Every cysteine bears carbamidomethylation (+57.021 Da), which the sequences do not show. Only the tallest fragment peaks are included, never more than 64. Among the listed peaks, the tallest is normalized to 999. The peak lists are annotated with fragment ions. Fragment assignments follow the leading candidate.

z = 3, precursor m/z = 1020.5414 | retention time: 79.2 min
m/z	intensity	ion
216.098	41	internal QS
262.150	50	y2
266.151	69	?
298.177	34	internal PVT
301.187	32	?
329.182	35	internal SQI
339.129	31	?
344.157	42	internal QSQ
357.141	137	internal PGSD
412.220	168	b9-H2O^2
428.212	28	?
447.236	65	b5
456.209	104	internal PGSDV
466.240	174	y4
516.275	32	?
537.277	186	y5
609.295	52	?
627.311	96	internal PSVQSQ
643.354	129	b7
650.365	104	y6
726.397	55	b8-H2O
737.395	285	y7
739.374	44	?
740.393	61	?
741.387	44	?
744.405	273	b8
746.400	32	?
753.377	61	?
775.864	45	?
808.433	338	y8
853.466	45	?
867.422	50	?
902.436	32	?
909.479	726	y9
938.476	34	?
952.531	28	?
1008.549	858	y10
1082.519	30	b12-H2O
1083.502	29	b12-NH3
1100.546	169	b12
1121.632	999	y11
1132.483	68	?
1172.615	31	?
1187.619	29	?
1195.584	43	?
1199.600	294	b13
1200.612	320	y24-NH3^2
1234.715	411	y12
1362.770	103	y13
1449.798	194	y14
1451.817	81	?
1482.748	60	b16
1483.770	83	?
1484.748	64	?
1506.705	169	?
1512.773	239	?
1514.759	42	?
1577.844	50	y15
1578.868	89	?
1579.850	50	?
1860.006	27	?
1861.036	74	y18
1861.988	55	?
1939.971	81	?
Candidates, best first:
1. GGFGKPVTPGSDVPSVQSQIIVTASIAGFSR | firm
Calculated mass: 3058.6087 Da
Precursor error: -2.1 ppm
Protein match: Uncharacterized protein (SMACR_09397, A0A8S8ZFY6)
Organism: Sordaria macrospora
Residues whose order the peaks leave open: G1-K5, P6-V7, P9-D12, P14-V16, G28-F29, S30-R31

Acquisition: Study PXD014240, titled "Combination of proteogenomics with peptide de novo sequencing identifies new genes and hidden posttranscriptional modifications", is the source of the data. The sample was prepared from Sordaria macrospora. The sample: strain: R19027 (wild type); genotype: wild type; genome: PRJNA391581; material: mycelium; time: 7 days; medium: BMM liquid medium; method: trypsin digestion, pH 8. The digest was prepared with trypsin.